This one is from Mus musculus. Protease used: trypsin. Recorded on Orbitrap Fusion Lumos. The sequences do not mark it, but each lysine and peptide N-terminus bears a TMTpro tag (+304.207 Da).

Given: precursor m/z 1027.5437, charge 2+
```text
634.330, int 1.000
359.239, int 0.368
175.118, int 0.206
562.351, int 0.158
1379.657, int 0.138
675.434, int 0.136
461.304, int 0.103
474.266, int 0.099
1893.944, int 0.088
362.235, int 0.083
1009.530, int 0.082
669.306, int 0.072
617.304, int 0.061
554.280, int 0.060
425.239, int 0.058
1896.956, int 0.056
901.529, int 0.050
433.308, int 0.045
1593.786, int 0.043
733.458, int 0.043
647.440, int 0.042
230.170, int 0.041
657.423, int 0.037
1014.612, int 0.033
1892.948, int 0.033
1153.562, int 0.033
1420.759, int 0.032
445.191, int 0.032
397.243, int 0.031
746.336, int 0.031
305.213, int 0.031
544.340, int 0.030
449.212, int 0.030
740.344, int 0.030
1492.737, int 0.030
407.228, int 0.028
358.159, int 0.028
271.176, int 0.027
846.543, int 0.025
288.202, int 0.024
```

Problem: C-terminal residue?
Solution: Arginine, R.

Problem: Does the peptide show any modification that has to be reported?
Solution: None.

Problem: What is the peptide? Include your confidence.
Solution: GVTLPELYQDPAYQR [secure]

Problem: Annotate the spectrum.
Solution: y1 at 175.118, y5 at 634.330, y9 at 1153.562, y11 at 1379.657, y12 at 1492.737, y13 at 1593.786, b1 at 362.235, b2 at 461.304, b3 at 562.351, b4 at 675.434, b6 at 901.529, b7 at 1014.612, b10 at 1420.759, y3-NH3 at 449.212, y5-NH3 at 617.304, b3-H2O at 544.340, b4-H2O at 657.423, a2 at 433.308, a4 at 647.440, PELYQD internal at 746.336, cleaved tag at 305.213

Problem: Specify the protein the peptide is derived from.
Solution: Carnitine O-palmitoyltransferase 2, mitochondrial (Cpt2, P52825), residues 567 to 581.

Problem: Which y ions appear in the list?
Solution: y1, y5, y9, y11, y12 and y13.

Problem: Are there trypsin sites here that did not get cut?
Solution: No.

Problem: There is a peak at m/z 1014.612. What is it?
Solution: The ion at m/z 1014.612 is b7, corresponding to the first 7 residues (GVTLPEL), charge 1+.